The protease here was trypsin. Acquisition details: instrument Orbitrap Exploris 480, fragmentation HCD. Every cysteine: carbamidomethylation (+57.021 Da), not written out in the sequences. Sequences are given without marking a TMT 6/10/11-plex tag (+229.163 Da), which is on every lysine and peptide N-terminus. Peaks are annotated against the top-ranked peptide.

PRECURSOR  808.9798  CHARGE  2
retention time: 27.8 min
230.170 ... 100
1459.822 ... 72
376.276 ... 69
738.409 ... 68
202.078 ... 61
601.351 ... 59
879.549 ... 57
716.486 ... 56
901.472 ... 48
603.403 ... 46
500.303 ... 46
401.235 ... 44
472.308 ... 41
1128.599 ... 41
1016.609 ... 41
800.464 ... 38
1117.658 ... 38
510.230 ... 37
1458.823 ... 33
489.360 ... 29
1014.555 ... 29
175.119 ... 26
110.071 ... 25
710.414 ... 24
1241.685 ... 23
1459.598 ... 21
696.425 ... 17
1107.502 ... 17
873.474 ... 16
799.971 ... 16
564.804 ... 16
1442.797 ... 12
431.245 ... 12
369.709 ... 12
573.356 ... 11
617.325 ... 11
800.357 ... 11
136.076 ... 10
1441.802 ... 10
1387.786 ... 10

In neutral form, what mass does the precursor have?
In daltons, 1615.945, from (m/z − 1.00728) × 2.

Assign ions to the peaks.
ion	m/z
Imm-H	110.07
Imm-Y	136.08
intact tag	230.17
b5++	369.71
y1	376.28
b2	401.24
a3	472.31
y2	489.36
b3	500.30
b8++	564.80
a4	573.36
b4	601.35
y3	603.40
a5	710.41
y4	716.49
b5	738.41
precursor-H2O++	799.97
precursor-NH3++	800.46
a6	873.47
y5	879.55
b6	901.47
b7	1014.56
y6	1016.61
y7	1117.66
b8	1128.60
b9	1241.69

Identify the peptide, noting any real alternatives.
GNVTHYLNIK, 99%

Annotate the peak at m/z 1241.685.
m/z 1241.685 is b9: the first 9 residues (GNVTHYLNI), charge 1+.

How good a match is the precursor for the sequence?
Against the calculated m/z of 808.9799, the error is -0.1 ppm.

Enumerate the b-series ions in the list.
b2, b3, b4, b5, b6, b7, b8 and b9.